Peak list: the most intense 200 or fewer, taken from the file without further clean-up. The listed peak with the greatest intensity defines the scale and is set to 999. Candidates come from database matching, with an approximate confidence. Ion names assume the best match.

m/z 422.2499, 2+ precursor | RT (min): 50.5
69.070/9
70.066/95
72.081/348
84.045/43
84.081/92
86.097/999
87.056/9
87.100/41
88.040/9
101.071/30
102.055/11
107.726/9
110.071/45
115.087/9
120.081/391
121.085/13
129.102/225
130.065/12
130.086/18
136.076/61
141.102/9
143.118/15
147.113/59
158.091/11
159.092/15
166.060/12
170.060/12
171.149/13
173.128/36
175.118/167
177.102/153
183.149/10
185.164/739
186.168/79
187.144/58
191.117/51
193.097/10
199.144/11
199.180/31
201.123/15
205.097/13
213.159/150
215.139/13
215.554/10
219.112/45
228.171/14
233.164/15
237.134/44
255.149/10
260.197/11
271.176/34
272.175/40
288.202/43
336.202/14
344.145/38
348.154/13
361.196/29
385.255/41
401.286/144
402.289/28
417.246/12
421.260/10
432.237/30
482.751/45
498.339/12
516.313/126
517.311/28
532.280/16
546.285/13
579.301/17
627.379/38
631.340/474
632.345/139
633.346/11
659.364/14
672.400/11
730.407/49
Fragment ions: immonium L/I 86.097, a2 185.164, y5 631.340, immonium V 72.081, y1 175.118, b2 213.159, y3 401.286, y5+i 632.345, y4 516.313, a2+i 186.168, y6 730.407, y2 288.202, immonium L/I+i 87.100, DDL internal 344.145, y2-NH3 271.176, y3+i 402.289, y5+2i 633.346, y1-NH3 158.091, immonium D 88.040
Peptide candidates:
  LVDDLIR: secure
Modifications: none
Formula: C37H66N10O12
Precursor error: -1.1 ppm
Matched intensity: 63%
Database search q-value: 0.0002
Organism: Nasonia vitripennis
Observed mass: 842.485 Da

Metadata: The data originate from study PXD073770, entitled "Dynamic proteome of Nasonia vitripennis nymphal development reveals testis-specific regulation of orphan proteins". The biological material was derived from Nasonia vitripennis. Proteins were digested with trypsin. For these measurements the instrument was Q Exactive HF.